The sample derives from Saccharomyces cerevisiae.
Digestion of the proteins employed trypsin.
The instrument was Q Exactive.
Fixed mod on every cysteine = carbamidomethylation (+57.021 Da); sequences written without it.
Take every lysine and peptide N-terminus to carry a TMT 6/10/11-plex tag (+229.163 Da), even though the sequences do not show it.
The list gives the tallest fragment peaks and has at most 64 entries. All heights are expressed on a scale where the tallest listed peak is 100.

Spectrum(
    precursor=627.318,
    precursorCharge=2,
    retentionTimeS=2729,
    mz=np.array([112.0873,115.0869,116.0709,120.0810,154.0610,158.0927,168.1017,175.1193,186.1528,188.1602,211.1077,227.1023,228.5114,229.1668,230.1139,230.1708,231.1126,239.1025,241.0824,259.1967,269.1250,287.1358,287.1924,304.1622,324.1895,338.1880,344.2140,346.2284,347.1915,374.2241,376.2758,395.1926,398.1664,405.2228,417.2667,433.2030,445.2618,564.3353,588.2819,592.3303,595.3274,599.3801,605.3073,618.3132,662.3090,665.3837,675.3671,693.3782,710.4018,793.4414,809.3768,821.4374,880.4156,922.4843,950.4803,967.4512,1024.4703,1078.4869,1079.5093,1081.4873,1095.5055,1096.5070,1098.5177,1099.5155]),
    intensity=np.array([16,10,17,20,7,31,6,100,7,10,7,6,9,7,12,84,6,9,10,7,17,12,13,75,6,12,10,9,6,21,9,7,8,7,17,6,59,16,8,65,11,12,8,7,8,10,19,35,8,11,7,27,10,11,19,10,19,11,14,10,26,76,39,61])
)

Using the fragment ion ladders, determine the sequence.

The 2+ precursor at m/z 627.318 corresponds to a neutral mass of 1252.621 Da.

The y-ion series, read from the C-terminus, with a start of 19.018 (water plus a proton):
y1 175.1193: +156.1015 = R
y2 304.1622: +129.0429 = E
y3 433.2030: +129.0408 = E
y5 662.3090: +229.1060 = a gap that could be Q + T
y6 809.3768: +147.0678 = F
y7 880.4156: +71.0388 = A
y8 967.4512: +87.0356 = S
From the final y ion to the full peptide (MH+): 286.18 = G with the terminal +229.16

b-ion series, N-terminus onward, starting at 1.007 (a proton):
b1 287.1924: +286.1851 = G with the terminal +229.16
b2 374.2241: +87.0317 = S
b3 445.2618: +71.0377 = A
b4 592.3303: +147.0685 = F
b5 693.3782: +101.0479 = T
b6 821.4374: +128.0592 = Q
b7 950.4803: +129.0429 = E
Delta mass, final b ion to full peptide (MH+ minus water): 285.14 = a gap that could be E + R, or V + W

The match is GSAFTQEER (calculated mass 1252.625 Da).

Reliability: 0.99
Explained peaks: 112.0873 (immonium R-NH3), 120.0810 (immonium F), 158.0927 (y1-NH3), 175.1193 (y1), 230.1139 (int TQ), 230.1708 (cleaved tag), 259.1967 (a1), 287.1358 (y2-NH3), 287.1924 (b1), 304.1622 (y2), 346.2284 (a2), 374.2241 (b2), 417.2667 (a3), 433.2030 (y3), 445.2618 (b3), 564.3353 (a4), 592.3303 (b4), 618.3132 (prec-H2O++), 662.3090 (y5), 665.3837 (a5), 675.3671 (b5-H2O), 693.3782 (b5), 793.4414 (a6), 809.3768 (y6), 821.4374 (b6), 880.4156 (y7), 922.4843 (a7), 950.4803 (b7), 967.4512 (y8)